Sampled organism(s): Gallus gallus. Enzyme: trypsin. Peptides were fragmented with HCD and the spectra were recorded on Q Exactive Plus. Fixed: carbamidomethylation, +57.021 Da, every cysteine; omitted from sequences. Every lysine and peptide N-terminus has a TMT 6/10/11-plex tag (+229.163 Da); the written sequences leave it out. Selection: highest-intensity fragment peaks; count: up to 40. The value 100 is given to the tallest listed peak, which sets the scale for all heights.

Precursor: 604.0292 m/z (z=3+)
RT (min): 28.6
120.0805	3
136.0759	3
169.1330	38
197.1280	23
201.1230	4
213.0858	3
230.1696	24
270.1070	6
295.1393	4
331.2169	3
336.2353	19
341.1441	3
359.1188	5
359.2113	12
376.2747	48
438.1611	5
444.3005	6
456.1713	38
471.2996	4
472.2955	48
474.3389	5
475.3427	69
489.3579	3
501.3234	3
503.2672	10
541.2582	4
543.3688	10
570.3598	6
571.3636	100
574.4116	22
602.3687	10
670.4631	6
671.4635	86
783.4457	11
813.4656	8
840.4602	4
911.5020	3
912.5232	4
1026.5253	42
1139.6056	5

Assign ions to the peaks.
y1 376.2747
y2 475.3427
y3 574.4116
y4 671.4635
y4²⁺ 336.2353
b1 359.2113
b2 472.2955
b3 571.3636
b5 783.4457
b6 840.4602
b7 911.5020
b8 1026.5253
b9 1139.6056
a1 331.2169
a2 444.3005
a3 543.3688
internal VP-CO 169.1330
internal VP 197.1280
internal PN[+0.9840] 213.0858
internal PN[+0.9840]G 270.1070
internal PN[+0.9840]GA 341.1441
internal N[+0.9840]GAD 359.1188
internal PN[+0.9840]GAD 456.1713
intact tag 230.1696

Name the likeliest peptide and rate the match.
ELVPN[+0.9840]GADIPVVK
Reliability: confident, 98%

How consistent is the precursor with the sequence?
Against the calculated m/z of 604.0291, the error is +0.2 ppm.

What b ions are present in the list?
b1, b2, b3, b5, b6, b7, b8 and b9.